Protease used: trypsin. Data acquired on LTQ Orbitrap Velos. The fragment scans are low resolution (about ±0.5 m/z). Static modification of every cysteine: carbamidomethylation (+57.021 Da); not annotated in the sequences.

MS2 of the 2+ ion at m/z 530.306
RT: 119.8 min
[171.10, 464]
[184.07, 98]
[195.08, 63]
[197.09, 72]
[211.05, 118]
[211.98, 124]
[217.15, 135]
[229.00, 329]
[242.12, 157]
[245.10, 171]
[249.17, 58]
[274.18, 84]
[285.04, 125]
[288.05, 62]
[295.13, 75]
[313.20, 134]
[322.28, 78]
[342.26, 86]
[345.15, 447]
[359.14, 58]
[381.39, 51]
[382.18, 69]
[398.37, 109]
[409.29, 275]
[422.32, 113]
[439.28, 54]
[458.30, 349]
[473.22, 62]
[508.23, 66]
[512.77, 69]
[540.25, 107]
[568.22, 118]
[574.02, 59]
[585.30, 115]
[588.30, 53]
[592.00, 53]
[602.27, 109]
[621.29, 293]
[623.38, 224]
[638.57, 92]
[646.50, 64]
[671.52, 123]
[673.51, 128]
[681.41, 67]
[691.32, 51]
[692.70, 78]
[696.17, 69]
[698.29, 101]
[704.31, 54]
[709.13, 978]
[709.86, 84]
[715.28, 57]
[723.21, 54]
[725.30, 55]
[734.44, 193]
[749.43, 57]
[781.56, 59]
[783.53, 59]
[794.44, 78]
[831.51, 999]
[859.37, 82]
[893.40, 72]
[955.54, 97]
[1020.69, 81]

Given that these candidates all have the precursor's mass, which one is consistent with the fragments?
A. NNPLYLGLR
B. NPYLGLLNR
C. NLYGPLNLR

NNPLYLGLR, listed as A. Matched b and y fragment ions: 11 for A, 2 for B and 2 for C.

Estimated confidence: confident, 99%
Explained peaks: 211.05: b2-H2O | 211.98: b2-NH3 | 229.00: b2 | 288.05: y2 | 345.15: y3 | 439.28: b4 | 458.30: y4 | 473.22: y8²⁺ | 585.30: b5-NH3 | 602.27: b5 | 621.29: y5 | 698.29: b6-NH3 | 715.28: b6 | 734.44: y6 | 831.51: y7